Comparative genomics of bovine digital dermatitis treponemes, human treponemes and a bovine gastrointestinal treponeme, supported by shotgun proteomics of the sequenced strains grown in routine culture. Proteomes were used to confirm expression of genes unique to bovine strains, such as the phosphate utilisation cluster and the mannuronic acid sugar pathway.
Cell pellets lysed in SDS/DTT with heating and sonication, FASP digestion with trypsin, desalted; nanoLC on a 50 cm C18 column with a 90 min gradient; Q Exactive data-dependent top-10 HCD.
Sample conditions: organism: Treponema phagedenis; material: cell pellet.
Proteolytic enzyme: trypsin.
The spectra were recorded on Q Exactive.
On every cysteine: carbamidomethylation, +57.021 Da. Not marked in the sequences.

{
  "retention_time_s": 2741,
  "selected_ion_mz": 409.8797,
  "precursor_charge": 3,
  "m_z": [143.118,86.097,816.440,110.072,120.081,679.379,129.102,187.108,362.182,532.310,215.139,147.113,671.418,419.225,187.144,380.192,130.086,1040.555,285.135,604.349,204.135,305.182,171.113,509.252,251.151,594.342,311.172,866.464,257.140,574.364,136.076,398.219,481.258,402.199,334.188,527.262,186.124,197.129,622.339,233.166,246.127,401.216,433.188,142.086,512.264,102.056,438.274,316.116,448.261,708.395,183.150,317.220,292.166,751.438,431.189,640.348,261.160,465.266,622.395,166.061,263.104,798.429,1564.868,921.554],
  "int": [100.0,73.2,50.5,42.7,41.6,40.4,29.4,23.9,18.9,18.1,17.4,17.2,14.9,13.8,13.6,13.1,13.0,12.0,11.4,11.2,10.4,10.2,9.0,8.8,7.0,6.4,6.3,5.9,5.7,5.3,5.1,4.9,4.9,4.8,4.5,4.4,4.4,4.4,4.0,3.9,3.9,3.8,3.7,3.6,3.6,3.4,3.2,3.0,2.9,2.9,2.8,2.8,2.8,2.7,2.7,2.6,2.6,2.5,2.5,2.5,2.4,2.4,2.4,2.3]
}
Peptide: DVFDEALYKK (0.95)
Modified residues: none
Molecular formula: C57H86N12O18
Precursor mass error: -0.8 ppm
Matched intensity: 29%
Backbone bonds with an ion: 5 of 9
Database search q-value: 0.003
Measured neutral mass: 1226.617 Da
Order not fixed by the main ion series: D1-F3, A6-L7, Y8-K9
Interpreted peaks: Imm-L/I = 86.097, Imm-F = 120.081, y1-H2O = 129.102, a2 = 187.108, y1 = 147.113, y1-NH3 = 130.086, y7 = 866.464, Imm-Y = 136.076, Imm-E = 102.056, y3 = 438.274, internal DEA = 316.116, y6 = 751.438, y5 = 622.395
Probable co-eluting peptide: GIELHFINTGK, charge 3, m/z 410.23; its peaks: b2 = 171.113, y2 = 204.135, y3 = 305.182, y4 = 419.225, y5 = 532.310, y6 = 679.379, y7 = 816.440